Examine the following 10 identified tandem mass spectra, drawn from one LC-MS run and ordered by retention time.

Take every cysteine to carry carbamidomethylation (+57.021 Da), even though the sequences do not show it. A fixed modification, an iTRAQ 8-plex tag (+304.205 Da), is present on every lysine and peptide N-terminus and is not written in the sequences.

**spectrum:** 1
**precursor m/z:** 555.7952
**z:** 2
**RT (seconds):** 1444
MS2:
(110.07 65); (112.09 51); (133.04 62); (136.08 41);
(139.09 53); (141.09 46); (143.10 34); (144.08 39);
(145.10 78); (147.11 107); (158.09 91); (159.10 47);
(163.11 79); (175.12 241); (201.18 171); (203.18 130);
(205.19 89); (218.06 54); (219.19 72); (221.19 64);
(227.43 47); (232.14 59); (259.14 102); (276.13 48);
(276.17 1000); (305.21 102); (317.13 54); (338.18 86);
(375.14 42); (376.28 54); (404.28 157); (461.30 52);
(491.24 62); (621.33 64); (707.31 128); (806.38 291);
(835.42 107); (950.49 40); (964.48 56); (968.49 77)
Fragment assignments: 175.12: y1, 276.17: y2, 707.31: y6, 404.28: b1, 461.30: b2, 621.33: b3, 835.42: b5, 158.09: y1-17, 259.14: y2-17, 376.28: a1, 218.06: internal GC, 317.13: internal GCV, 112.09: R-17 immonium, 133.04: C(cam) immonium, 305.21: intact tag
Interpretation: VGCVDTR
Estimated confidence: very likely, 95%
Explained intensity: 55%

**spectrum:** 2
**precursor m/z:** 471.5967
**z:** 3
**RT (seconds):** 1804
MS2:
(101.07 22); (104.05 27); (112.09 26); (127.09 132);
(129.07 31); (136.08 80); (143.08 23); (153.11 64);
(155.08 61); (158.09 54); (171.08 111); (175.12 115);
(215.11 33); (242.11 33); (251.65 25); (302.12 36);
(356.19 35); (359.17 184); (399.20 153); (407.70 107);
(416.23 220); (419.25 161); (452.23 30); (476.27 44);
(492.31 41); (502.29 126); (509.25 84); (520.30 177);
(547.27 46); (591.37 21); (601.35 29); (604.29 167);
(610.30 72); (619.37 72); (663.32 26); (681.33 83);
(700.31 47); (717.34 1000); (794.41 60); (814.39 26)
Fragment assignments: 175.12: y1, 452.23: y4, 509.25: y5, 610.30: y6, 681.33: y7, 794.41: y8, 419.25: b1, 520.30: b2, 619.37: b3, 158.09: y1-17, 215.11: y2-17, 663.32: y7-18, 502.29: b2-18, 601.35: b3-18, 492.31: a2, 591.37: a3, 112.09: R-17 immonium, 136.08: Y immonium
Interpretation: NTVIATGGYGR
Estimated confidence: near certain, 99%
Explained intensity: 33%

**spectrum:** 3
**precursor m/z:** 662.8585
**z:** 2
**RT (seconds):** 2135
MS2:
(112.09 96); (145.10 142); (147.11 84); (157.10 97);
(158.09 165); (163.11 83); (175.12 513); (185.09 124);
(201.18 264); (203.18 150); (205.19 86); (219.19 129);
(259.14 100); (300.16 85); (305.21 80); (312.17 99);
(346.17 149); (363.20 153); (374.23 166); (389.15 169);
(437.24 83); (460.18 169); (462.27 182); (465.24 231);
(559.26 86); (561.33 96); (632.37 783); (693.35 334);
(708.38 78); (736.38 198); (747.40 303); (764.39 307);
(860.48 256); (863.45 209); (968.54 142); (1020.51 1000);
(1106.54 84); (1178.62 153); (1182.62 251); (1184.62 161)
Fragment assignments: 175.12: y1, 363.20: y3, 462.27: y4, 561.33: y5, 632.37: y6, 747.40: y7, 860.48: y8, 465.24: b1, 693.35: b3, 764.39: b4, 863.45: b5, 158.09: y1-17, 259.14: y2-17, 346.17: y3-17, 437.24: a1, 300.16: internal LDA, 112.09: R-17 immonium, 305.21: intact tag
Interpretation: CLDAVVSTR
Estimated confidence: near certain, 99%
Explained intensity: 51%

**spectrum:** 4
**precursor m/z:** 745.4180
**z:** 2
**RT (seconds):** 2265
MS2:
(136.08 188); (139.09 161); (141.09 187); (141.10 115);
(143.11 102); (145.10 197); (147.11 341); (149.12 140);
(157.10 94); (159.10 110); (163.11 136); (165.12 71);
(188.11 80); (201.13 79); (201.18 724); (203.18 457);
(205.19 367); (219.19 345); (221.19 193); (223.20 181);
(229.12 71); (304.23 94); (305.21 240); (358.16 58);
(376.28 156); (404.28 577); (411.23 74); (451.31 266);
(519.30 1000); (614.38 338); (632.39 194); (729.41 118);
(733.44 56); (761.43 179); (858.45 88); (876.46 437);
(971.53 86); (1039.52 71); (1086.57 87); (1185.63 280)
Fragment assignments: 451.31: y1, 614.38: y2, 729.41: y3, 858.45: y4, 971.53: y5, 1086.57: y6, 404.28: b1, 519.30: b2, 632.39: b3, 761.43: b4, 876.46: b5, 1039.52: b6, 376.28: a1, 229.12: internal DL, 358.16: internal DLE, 136.08: Y immonium, 305.21: intact tag
Interpretation: VDLEDYK
Estimated confidence: near certain, 99%
Explained intensity: 48%

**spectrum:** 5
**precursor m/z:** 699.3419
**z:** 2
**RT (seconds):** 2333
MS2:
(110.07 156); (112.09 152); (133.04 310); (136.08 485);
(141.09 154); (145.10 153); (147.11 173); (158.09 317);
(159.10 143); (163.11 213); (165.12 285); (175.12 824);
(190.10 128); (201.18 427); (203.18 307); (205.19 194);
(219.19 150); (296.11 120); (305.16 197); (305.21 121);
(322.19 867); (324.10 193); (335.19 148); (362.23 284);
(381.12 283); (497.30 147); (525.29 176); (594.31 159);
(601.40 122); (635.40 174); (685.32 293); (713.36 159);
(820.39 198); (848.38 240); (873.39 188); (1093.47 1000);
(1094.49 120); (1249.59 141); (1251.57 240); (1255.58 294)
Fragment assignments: 175.12: y1, 322.19: y2, 713.36: y5, 873.39: y6, 362.23: b1, 525.29: b2, 685.32: b3, 848.38: b4, 158.09: y1-17, 305.16: y2-17, 497.30: a2, 820.39: a4, 296.11: internal YC-28, 324.10: internal YC, 112.09: R-17 immonium, 133.04: C(cam) immonium, 136.08: Y immonium, 305.21: intact tag
Interpretation: GYCYVEFR
Estimated confidence: near certain, 99%
Explained intensity: 51%
From protein: Spliceosome associated factor 3, U4/U6 recycling protein (SART3, A0A452FI92)

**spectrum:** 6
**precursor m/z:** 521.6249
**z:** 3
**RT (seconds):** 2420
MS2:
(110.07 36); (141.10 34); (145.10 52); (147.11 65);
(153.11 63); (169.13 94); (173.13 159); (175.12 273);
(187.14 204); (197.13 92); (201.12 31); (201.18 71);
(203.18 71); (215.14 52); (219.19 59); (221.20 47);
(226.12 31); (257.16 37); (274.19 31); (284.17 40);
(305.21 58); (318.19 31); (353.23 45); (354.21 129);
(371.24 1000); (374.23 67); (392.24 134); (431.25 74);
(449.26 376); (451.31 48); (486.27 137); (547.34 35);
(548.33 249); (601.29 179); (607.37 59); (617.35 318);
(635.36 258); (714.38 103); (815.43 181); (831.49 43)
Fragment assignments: 175.12: y1, 274.19: y2, 371.24: y3, 486.27: y4, 601.29: y5, 714.38: y6, 815.43: y7, 392.24: b1, 449.26: b2, 548.33: b3, 635.36: b4, 257.16: y2-17, 353.23: y3-18, 354.21: y3-17, 431.25: b2-18, 617.35: b4-18, 831.49: b6-18, 607.37: a4, 169.13: internal PV-28, 173.13: internal SI-28, 187.14: internal IT-28, 197.13: internal PV, 201.12: internal SI, 215.14: internal IT
Interpretation: SGVSITIDDPVR
Estimated confidence: near certain, 99%
Explained intensity: 84%
From protein: Apoptotic chromatin condensation inducer in the nucleus (ACIN1, A0A8C2R156)

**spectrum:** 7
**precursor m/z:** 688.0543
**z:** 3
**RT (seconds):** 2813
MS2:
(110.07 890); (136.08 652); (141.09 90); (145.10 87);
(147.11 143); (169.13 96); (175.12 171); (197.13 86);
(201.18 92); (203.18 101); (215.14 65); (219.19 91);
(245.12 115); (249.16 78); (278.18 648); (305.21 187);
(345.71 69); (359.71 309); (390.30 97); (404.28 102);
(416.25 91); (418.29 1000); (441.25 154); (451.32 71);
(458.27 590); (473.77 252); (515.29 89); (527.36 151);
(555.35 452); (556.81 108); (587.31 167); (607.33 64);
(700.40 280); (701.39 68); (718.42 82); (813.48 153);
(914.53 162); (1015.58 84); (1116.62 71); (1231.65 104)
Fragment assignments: 175.12: y1, 458.27: y4, 587.31: y5, 700.40: y6, 813.48: y7, 914.53: y8, 1015.58: y9, 1116.62: y10, 1231.65: y11, 418.29: b1, 555.35: b2, 278.18: b2^2, 718.42: b3, 359.71: b3^2, 416.25: b4^2, 473.77: b5^2, 245.12: y2-17, 441.25: y4-17, 607.33: y11-18^2, 515.29: b6-18^2, 390.30: a1, 527.36: a2, 169.13: internal PV-28, 197.13: internal PV, 215.14: internal TL, 110.07: H immonium, 136.08: Y immonium
Interpretation: IHYLDTTTLIEPVSR
Estimated confidence: near certain, 99%
Explained intensity: 85%

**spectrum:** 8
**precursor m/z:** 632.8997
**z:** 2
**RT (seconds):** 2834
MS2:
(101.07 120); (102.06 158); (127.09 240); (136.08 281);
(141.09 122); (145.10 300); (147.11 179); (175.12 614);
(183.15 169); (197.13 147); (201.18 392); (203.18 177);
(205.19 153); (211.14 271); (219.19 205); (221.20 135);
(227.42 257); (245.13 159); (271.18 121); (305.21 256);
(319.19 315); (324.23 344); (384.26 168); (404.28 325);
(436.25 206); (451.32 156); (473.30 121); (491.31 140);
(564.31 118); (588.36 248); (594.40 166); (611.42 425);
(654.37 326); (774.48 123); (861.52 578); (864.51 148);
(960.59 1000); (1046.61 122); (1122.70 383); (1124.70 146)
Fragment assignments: 175.12: y1, 611.42: y5, 774.48: y6, 861.52: y7, 404.28: b1, 491.31: b2, 654.37: b3, 864.51: b5, 271.18: y2-17, 384.26: y3-17, 594.40: y5-17, 473.30: b2-18, 324.23: internal PLL, 136.08: Y immonium, 305.21: intact tag
Interpretation: VSYPLLIR
Estimated confidence: near certain, 99%
Explained intensity: 41%

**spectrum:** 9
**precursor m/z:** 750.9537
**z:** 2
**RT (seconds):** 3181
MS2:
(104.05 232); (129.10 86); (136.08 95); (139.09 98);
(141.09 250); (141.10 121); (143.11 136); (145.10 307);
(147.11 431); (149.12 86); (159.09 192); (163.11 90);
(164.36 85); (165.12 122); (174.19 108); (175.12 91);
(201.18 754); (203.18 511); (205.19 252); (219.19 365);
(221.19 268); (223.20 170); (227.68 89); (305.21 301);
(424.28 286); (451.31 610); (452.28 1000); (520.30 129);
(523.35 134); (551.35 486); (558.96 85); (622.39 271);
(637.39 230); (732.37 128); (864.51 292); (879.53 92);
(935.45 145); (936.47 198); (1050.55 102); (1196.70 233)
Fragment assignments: 451.31: y1, 637.39: y2, 879.53: y4, 452.28: b1, 551.35: b2, 622.39: b3, 864.51: b5, 424.28: a1, 523.35: a2, 159.09: W immonium, 305.21: intact tag
Interpretation: FVAELWK
Estimated confidence: very likely, 90%
Explained intensity: 40%

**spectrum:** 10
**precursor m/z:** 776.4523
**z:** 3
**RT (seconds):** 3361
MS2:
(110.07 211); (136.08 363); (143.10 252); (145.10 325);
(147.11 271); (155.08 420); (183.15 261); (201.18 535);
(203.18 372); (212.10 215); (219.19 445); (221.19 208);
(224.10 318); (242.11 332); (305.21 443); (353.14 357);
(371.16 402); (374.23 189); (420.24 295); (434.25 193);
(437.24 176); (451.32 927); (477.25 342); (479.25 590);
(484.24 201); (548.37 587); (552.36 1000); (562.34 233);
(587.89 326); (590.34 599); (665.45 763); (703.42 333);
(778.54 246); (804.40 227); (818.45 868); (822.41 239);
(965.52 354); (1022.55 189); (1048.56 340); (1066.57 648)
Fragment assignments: 451.32: y1, 552.36: y2, 665.45: y3, 778.54: y4, 420.24: b1, 590.34: b3, 703.42: b4, 818.45: b5, 965.52: b6, 1066.57: b7, 1048.56: b7-18, 562.34: a3, 155.08: internal PG, 224.10: internal PGS-18, 242.11: internal PGS, 371.16: internal PGSE, 484.24: internal PGSEL, 305.21: intact tag
Interpretation: DGIIDFTPGSELLITK
Estimated confidence: very likely, 90%
Explained intensity: 56%

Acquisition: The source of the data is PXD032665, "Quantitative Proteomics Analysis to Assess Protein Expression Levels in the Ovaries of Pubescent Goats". Origin (species): Capra hircus. Experimental condition: strain: Anhui white goat; material: ovary; itraq mix: prepubertal and pubertal ovaries. Peptides were produced with trypsin as the protease. Spectra from Q Exactive HF.